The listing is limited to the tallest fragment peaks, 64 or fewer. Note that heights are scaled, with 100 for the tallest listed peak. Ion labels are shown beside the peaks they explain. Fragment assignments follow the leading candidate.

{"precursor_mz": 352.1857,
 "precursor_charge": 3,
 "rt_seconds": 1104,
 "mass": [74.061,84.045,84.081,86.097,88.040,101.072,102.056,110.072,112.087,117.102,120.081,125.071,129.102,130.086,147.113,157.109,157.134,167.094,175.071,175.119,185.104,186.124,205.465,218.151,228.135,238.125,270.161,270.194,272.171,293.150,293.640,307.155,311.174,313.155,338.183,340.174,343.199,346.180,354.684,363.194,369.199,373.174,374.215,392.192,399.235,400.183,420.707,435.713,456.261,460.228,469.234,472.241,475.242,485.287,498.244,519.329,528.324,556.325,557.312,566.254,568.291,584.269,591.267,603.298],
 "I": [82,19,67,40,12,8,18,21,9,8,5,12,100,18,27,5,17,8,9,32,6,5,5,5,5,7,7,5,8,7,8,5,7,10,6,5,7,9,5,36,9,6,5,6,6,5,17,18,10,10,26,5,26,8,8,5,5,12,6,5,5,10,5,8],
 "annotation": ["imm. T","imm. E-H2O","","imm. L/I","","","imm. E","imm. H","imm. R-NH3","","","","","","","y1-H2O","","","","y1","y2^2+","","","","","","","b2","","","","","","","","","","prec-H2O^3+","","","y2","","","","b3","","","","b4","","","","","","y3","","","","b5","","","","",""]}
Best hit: RLEGTEH(cam)R
Probability: 75%
Competing matches: none of these 25%

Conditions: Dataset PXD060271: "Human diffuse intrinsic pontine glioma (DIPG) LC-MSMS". Derived from Homo sapiens. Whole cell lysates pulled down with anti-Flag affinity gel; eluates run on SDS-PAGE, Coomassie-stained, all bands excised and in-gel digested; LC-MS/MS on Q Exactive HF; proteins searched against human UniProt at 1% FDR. Proteolytic enzyme: trypsin. MS instrument: Q Exactive HF | fragmentation: HCD.